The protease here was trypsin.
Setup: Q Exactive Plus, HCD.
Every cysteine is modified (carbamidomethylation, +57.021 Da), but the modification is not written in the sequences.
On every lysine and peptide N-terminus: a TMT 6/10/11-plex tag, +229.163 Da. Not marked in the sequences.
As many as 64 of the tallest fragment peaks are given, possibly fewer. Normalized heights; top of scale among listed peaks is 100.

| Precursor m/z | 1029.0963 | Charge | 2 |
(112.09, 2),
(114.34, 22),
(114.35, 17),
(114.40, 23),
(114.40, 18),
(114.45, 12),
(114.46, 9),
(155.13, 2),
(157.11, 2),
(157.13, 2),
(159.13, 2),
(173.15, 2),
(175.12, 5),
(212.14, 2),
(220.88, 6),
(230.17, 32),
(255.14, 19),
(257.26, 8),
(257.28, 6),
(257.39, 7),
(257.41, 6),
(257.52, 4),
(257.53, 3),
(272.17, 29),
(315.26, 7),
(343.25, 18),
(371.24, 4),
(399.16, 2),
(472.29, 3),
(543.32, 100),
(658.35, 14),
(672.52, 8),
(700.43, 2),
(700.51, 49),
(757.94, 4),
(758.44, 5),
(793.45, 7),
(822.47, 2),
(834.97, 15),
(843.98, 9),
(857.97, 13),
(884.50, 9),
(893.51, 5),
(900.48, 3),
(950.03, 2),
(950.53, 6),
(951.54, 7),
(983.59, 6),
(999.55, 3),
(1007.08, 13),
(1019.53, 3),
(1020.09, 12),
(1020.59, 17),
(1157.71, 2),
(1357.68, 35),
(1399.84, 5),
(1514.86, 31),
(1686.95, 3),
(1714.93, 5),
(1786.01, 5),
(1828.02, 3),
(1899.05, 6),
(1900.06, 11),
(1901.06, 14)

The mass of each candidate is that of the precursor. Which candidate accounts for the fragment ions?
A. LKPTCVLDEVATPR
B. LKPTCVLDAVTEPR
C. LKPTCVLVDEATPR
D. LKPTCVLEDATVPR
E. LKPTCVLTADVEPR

Answer: D, LKPTCVLEDATVPR.

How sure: almost certain, 99%
Ions assigned: y5 at 543.32, b2 at 700.51, y12 at 1357.68, cleaved tag at 230.17, b9 at 1514.86, y2 at 272.17, y2-NH3 at 255.14, b1 at 343.25, precursor-NH3++ at 1020.59, b11-H2O++ at 834.97, y6 at 658.35, y13++ at 857.97, precursor-H2O++ at 1020.09, b12-H2O++ at 884.50, b11++ at 843.98, a2 at 672.52, b10++ at 793.45, a1 at 315.26, b8 at 1399.84, y1 at 175.12, b9++ isotope at 758.44, b12 at 1786.01, y13 at 1714.93, b12++ at 893.51, b9++ at 757.94, y3 at 371.24, y4 at 472.29, y9 at 999.55, y8 at 900.48, b11 at 1686.95, imm(R-NH3) at 112.09, y1-H2O at 157.11, b6 at 1157.71